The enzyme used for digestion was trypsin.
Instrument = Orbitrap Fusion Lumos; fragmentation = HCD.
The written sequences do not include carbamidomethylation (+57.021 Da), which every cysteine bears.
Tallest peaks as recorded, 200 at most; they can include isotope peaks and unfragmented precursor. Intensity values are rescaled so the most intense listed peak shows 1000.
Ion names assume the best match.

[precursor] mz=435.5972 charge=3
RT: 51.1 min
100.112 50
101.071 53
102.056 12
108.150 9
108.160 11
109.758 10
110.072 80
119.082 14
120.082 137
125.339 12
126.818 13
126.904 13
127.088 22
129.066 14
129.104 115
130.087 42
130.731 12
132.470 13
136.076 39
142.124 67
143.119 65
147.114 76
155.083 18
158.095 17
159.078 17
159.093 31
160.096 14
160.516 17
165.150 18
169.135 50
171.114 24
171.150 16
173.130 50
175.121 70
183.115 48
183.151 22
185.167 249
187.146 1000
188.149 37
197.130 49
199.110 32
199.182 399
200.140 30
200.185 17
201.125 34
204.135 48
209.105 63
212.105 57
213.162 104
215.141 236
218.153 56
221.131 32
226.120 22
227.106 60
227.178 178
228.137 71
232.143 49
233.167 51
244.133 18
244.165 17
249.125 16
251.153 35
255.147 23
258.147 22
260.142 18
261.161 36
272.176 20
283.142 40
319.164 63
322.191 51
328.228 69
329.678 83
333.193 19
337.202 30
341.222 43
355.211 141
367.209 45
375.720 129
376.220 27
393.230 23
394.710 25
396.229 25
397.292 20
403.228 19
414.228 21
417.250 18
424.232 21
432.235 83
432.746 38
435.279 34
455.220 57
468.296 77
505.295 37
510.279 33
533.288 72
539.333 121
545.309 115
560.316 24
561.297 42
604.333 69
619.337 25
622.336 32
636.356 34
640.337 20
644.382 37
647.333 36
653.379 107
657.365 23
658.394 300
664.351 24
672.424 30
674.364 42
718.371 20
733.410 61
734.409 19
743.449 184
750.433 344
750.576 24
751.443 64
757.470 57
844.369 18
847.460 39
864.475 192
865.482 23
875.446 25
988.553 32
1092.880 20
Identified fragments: y1 +K 147.114; y2 +A 218.153; y3 +H 355.211; y4 +L 468.296; y5 +A 539.333; y6 +N 653.379; y7 +P 750.433; y7^2 375.720; y8 +N 864.475; y8^2 432.746; b2 +TI 215.141; b3 +I 328.228; y1-18 129.104; y1-17 130.087; y2-18 200.140; y2-17 201.125; y3-18 337.202; y6-17 636.356; y7-17 733.410; y7-17^2 367.209; y8-17^2 424.232; b2-18 197.130; a2 187.146; PNA internal 283.142; ALH internal 322.191; IIN internal 341.222; ALHA internal 393.230; PNAL internal 396.229; PNALH internal 533.288; imm. H 110.072; a2 isotope 188.149; y7^2 isotope 376.220; y7-17 isotope 734.409; y7 isotope 751.443; y8 isotope 865.482
Proposed peptide: TIIINPNALHAK
How sure: 99%
Modified residues: none
Chemical formula: C59H101N17O16
Monoisotopic mass: 1303.7612 Da
Matched intensity: 45%
Backbone bonds with an ion: 10 of 11
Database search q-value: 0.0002
Measured neutral mass: 1303.770 Da